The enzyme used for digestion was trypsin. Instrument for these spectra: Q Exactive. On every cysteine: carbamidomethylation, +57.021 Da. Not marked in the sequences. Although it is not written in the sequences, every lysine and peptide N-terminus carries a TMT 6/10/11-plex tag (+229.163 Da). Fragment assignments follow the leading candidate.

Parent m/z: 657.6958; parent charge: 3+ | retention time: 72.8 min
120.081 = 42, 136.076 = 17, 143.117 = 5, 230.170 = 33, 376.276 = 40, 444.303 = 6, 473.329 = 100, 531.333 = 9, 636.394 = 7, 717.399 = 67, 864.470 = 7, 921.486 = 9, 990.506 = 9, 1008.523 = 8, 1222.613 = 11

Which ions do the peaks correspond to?
y2+	473.33
b5+	717.40
Imm-F	120.08
y1+	376.28
intact tag	230.17
Imm-Y	136.08
b10+	1222.61
b3+	531.33
b8-H2O+	990.51
b7+	921.49
b8+	1008.52
y3+	636.39
b6+	864.47
b2+	444.30

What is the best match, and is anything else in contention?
{"TISADFGSVDIYPK": "confident, 99%"}

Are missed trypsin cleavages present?
No missed cleavages.

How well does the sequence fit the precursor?
Using the theoretical m/z of 657.6995, one obtains an error of -5.6 ppm.